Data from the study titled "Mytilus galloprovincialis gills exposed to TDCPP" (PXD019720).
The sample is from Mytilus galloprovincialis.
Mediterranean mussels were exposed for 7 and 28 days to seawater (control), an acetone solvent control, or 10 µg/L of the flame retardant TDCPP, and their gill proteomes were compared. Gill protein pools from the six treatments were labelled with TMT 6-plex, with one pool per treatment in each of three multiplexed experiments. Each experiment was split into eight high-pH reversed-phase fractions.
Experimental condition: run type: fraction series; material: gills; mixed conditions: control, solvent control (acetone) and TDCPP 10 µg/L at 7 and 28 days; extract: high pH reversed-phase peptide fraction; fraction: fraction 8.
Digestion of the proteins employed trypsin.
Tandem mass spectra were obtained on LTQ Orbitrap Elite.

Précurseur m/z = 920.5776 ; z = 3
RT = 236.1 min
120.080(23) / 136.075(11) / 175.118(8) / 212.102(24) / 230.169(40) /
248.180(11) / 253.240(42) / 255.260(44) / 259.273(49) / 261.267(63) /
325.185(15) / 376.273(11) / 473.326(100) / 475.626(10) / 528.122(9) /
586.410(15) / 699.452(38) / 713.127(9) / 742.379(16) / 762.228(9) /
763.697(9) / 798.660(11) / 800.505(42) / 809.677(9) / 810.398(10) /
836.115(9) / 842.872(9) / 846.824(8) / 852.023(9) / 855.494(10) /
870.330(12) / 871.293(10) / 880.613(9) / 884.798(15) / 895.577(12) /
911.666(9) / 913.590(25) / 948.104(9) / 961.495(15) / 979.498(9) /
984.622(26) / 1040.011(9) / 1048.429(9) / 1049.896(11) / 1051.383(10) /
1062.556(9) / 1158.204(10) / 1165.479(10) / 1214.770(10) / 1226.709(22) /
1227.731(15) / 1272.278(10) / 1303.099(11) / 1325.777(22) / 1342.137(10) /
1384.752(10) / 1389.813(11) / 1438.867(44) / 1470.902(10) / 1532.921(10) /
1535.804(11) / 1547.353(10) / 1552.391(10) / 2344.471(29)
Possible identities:
- [+229.1629]-LLSGVTIAQGGVLPNIQAVLLPK[+229.1629] (high)
PTMs: a TMT 6/10/11-plex tag on the N-terminus and a TMT 6/10/11-plex tag on K23 | Chemical formula: C122[13C]8H225N29[15N]2O33 | Monoisotopic mass: 2758.7090 Da | Precursor error: +0.7 ppm | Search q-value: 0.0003 | Precursor neutral mass: 2758.711 Da
Interpreted peaks: y1 376.273, y2 473.326, y3 586.410, b5 699.452, b6 800.505, b7 913.590, b8 984.622, b11 1226.709, b12 1325.777, b13 1438.867, b7-18 895.577, LPN internal 325.185, tag ion 230.169